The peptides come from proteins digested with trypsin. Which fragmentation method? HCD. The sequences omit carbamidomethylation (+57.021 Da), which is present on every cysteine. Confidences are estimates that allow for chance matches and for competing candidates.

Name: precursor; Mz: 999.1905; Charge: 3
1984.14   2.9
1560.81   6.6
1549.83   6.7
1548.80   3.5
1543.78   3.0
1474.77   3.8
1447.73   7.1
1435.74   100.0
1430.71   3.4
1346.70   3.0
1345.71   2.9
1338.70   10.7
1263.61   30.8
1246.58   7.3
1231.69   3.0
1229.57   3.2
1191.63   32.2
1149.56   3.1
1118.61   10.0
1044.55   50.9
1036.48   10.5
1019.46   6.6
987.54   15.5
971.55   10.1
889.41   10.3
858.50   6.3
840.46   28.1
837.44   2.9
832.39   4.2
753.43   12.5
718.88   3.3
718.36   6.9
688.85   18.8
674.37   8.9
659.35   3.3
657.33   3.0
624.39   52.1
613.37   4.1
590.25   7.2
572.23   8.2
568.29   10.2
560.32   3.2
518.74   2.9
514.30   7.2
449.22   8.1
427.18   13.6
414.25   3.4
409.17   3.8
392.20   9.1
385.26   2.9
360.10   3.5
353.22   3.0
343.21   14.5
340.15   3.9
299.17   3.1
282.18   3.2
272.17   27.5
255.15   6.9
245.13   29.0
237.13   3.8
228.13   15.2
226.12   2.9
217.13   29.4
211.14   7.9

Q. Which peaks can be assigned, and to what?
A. 272.17 y2+ | 343.21 y3+ | 414.25 y4+ | 624.39 y6+ | 753.43 y7+ | 840.46 y8+ | 987.54 y9+ | 1044.55 y10+ | 1191.63 y11+ | 1338.70 y12+ | 1435.74 y13+ | 718.36 y13++ | 1548.80 y14+ | 340.15 b3+ | 427.18 b4+ | 590.25 b5+ | 832.39 b7+ | 889.41 b8+ | 1036.48 b9+ | 518.74 b9++ | 1149.56 b10+ | 1263.61 b11+ | 688.85 b12++ | 1447.73 b13+ | 1560.81 b14+ | 255.15 y2-NH3+ | 971.55 y18-H2O++ | 409.17 b4-H2O+ | 572.23 b5-H2O+ | 1019.46 b9-NH3+ | 1246.58 b11-NH3+ | 1430.71 b13-NH3+ | 1543.78 b14-NH3+ | 211.14 internal LP | 217.13 internal PF-CO | 228.13 internal LN | 245.13 internal PF | 282.18 internal ALP | 299.17 internal NLA | 353.22 internal PLAA | 392.20 internal PFF | 449.22 internal PFFG

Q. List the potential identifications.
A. [-17.0265]-QLDSYKNGFLNLALPFFGFSEPLAAPR (confidence 99%)

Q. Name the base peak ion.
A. At m/z 1435.74 the ion is y13+, which denotes the last 13 residues (PFFGFSEPLAAPR), charge 1+.